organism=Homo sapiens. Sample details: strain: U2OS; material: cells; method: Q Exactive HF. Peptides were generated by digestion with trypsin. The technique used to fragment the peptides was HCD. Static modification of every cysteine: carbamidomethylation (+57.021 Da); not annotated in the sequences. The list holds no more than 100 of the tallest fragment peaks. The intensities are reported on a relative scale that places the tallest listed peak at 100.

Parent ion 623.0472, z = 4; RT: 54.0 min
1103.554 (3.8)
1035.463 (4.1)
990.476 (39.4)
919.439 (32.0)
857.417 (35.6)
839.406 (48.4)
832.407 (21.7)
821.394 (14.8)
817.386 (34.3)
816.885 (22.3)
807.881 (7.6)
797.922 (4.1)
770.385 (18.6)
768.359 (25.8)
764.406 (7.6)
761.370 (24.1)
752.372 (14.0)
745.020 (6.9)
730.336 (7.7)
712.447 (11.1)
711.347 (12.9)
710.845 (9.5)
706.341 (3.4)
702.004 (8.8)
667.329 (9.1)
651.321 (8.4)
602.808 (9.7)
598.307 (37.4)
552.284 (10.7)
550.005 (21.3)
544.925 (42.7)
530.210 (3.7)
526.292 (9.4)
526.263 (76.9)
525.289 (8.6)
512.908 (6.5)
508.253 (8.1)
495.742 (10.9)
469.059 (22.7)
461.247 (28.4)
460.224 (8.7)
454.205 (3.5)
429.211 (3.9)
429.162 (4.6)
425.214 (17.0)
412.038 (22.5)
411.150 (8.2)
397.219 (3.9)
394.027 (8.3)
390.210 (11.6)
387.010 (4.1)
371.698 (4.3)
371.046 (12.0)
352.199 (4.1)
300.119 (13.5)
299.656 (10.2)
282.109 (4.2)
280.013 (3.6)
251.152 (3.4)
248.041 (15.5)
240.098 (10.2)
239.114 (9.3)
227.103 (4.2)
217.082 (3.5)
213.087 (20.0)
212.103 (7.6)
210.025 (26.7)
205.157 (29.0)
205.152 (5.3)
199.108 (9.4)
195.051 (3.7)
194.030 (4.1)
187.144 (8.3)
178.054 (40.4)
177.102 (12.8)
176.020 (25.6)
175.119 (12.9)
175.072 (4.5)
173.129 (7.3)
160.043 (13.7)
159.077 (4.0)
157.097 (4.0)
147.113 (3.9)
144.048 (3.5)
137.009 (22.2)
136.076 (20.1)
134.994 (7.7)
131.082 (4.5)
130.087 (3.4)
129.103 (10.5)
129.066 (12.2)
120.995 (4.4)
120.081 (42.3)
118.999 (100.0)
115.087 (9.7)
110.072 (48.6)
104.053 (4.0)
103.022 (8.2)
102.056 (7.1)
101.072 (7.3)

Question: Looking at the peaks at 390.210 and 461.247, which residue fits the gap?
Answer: The gap comes to 71.037. The residue that fits is alanine (A), residue mass 71.037.

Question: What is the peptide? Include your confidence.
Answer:
1. SSLHTPFSPN(deam)SETLASAYHANTR - secure

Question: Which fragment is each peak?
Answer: 175.119 = y1+; 390.210 = y3+; 461.247 = y4+; 598.307 = y5+; 299.656 = y5++; 761.370 = y6+; 832.407 = y7+; 919.439 = y8+; 460.224 = y8++; 990.476 = y9+; 495.742 = y9++; 1103.554 = y10+; 552.284 = y10++; 602.808 = y11++; 667.329 = y12++; 710.845 = y13++; 768.359 = y14++; 816.885 = y15++; 544.925 = y15+++; 175.072 = b2+; 425.214 = b4+; 526.263 = b5+; 770.385 = b7+; 857.417 = b8+; 429.211 = b8++; 807.881 = y15-H2O++; 508.253 = b5-H2O+; 752.372 = b7-H2O+; 839.406 = b8-H2O+; 397.219 = a4+; 131.082 = internal AS-CO; 159.077 = internal AS; 199.108 = internal TP; 213.087 = internal PN(deam); 217.082 = internal SE; 239.114 = internal HT; 251.152 = internal LH; 282.109 = internal SPN(deam)-H2O; 300.119 = internal SPN(deam); 352.199 = internal LHT; 429.162 = internal PN(deam)SE; 530.210 = internal PN(deam)SET; 102.056 = imm(E); 110.072 = imm(H); 120.081 = imm(F); 136.076 = imm(Y); 711.347 = y13++ isotope; 817.386 = y15++ isotope